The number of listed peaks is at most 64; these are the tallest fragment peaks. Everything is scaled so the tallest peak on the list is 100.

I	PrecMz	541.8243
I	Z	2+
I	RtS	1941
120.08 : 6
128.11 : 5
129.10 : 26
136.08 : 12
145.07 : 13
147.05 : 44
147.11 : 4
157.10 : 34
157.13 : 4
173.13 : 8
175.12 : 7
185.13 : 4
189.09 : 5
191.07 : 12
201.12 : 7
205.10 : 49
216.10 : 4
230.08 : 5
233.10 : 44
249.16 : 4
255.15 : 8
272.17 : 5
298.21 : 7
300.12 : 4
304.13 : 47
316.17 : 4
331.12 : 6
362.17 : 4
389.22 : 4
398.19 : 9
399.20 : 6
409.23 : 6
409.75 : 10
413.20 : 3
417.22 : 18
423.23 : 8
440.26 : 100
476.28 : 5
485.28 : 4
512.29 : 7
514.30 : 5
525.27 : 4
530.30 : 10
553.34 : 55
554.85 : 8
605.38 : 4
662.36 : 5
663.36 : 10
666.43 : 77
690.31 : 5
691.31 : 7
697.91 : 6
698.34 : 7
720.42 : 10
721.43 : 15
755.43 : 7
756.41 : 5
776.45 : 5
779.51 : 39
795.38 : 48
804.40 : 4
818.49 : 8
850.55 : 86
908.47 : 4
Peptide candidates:
- TMALLIPAPR	very strong, 99%
PTMs: none
Theoretical neutral mass: 1081.6318 Da
Bond coverage: 7 of 9
Source protein: Peptidoglycan glycosyltransferase (Amuc_0514, B2UNY2)
Annotation: y4 = 440.26 | y8 = 850.55 | y6 = 666.43 | y5 = 553.34 | a2 = 205.10 | b3 = 304.13 | b2 = 233.10 | y7 = 779.51 | b4 = 417.22 | b5 = 530.30 | y4-NH3 = 423.23 | y2-NH3 = 255.15 | y1 = 175.12 | ALL internal = 298.21 | b5-H2O = 512.29 | b4-H2O = 399.20 | y2 = 272.17 | MAL internal = 316.17 | a4 = 389.22 | AL internal = 185.13 | AL-CO internal = 157.13

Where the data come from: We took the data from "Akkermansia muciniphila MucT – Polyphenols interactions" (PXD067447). The sample derives from Akkermansia muciniphila ATCC BAA-835. Recorded for this sample: strain: MucT (ATCC BAA-835); material: cells; medium: basal medium; treatment: vehicle control; time: 12 h. Proteins were subjected to digestion with trypsin. The instrument in this experiment was Orbitrap Exploris 480; ions were fragmented by HCD.